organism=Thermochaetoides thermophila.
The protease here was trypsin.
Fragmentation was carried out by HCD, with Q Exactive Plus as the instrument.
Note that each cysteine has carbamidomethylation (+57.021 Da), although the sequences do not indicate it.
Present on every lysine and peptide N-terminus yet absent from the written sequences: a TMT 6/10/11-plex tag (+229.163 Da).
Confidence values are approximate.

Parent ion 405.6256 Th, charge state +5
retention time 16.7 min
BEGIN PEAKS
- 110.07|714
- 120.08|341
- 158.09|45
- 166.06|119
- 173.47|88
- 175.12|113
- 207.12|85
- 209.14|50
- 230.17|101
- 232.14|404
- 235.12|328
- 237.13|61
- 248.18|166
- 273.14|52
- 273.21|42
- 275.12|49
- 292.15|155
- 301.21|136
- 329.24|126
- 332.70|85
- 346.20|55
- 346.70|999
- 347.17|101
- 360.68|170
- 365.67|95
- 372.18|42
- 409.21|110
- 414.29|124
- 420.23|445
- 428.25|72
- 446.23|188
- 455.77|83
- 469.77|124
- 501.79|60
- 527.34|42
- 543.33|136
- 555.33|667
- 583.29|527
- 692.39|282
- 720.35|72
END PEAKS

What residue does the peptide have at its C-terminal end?
Arginine, i.e. R.

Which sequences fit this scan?
VPEHFVIGVPHHVDGR
Certainty: secure, 99%

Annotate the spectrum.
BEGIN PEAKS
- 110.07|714 [Imm-H]
- 120.08|341 [Imm-F]
- 158.09|45 [y1-17]
- 166.06|119 [n/a]
- 173.47|88 [n/a]
- 175.12|113 [y1]
- 207.12|85 [int. PH-28]
- 209.14|50 [int. HV-28]
- 230.17|101 [whole tag]
- 232.14|404 [y2]
- 235.12|328 [int. PH]
- 237.13|61 [int. HV]
- 248.18|166 [n/a]
- 273.14|52 [y7^3+]
- 273.21|42 [n/a]
- 275.12|49 [int. HH]
- 292.15|155 [y5^2+]
- 301.21|136 [n/a]
- 329.24|126 [b1]
- 332.70|85 [n/a]
- 346.20|55 [n/a]
- 346.70|999 [b4^2+]
- 347.17|101 [y3]
- 360.68|170 [y6^2+]
- 365.67|95 [n/a]
- 372.18|42 [int. PHH]
- 409.21|110 [y7^2+]
- 414.29|124 [n/a]
- 420.23|445 [b5^2+]
- 428.25|72 [n/a]
- 446.23|188 [y4]
- 455.77|83 [n/a]
- 469.77|124 [b6^2+]
- 501.79|60 [n/a]
- 527.34|42 [a3]
- 543.33|136 [n/a]
- 555.33|667 [b3]
- 583.29|527 [y5]
- 692.39|282 [b4]
- 720.35|72 [y6]
END PEAKS

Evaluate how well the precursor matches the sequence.
From the calculated m/z, 405.6264, an error of -1.9 ppm follows.

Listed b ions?
b1, b3, b4, b5 and b6.

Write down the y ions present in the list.
y1, y2, y3, y4, y5, y6 and y7.